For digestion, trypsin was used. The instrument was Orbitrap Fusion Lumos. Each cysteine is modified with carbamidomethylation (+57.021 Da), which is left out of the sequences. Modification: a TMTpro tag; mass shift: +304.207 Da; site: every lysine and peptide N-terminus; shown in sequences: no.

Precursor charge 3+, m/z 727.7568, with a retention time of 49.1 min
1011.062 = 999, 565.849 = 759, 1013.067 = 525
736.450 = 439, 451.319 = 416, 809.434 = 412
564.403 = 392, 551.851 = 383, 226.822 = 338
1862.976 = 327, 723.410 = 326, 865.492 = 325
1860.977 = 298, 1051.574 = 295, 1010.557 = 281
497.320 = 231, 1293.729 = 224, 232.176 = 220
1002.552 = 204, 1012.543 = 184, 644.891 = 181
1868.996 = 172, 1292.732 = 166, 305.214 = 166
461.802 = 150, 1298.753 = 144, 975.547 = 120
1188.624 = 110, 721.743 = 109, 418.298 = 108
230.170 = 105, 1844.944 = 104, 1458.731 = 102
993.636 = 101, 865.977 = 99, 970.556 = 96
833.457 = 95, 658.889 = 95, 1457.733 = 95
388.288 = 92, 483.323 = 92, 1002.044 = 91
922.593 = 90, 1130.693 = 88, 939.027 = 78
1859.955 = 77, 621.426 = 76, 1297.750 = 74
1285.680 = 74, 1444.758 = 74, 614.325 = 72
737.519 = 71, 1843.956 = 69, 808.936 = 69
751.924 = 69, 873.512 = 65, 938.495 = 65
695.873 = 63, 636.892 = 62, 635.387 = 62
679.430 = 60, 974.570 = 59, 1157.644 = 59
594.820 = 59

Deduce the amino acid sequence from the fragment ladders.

Precursor (3+) at m/z 727.7568: neutral mass 2180.249 Da.

y series, C-terminal residue first, counted from water plus a proton (19.018):
y1 451.319: +432.301 = K(+304.21)
y2 564.403: +113.084 = L/I
y3 679.430: +115.027 = D
y4 736.450: +57.020 = G
y5 865.492: +129.042 = E
y6 1051.574: +186.082 = W
y7 1188.624: +137.050 = H
y? 1444.758: +256.134 = a mass that would fit Q + Q
From the final y ion to the full peptide (MH+): 736.50 = K(+304.21) with the terminal +304.21

b series read N-terminus first; origin at a proton (1.007):
b1 737.519: +736.512 = K(+304.21) with the terminal +304.21
b3 922.593: +185.074 = possibly A + N, or G + Q
b4 993.636: +71.043 = A
b5 1130.693: +137.057 = H

What the steps support is K(185.074 Da)AHWEGDLK; they leave the rest open. L is written for L/I.

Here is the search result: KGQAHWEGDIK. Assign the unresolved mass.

185.074 = GQ (calculated 185.080)
Peptide mass: 2180.252 Da (calculated).

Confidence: firm
Matched peaks:
451.32 → y1
564.40 → y2
679.43 → y3
736.45 → y4
865.49 → y5
1051.57 → y6
1188.62 → y7
594.82 → y7++
1444.76 → y10
737.52 → b1
922.59 → b3
461.80 → b3++
993.64 → b4
497.32 → b4++
1130.69 → b5
565.85 → b5++
658.89 → b6++
723.41 → b7++
751.92 → b8++
809.43 → b9++
865.98 → b10++
1298.75 → b6-H2O
305.21 → whole tag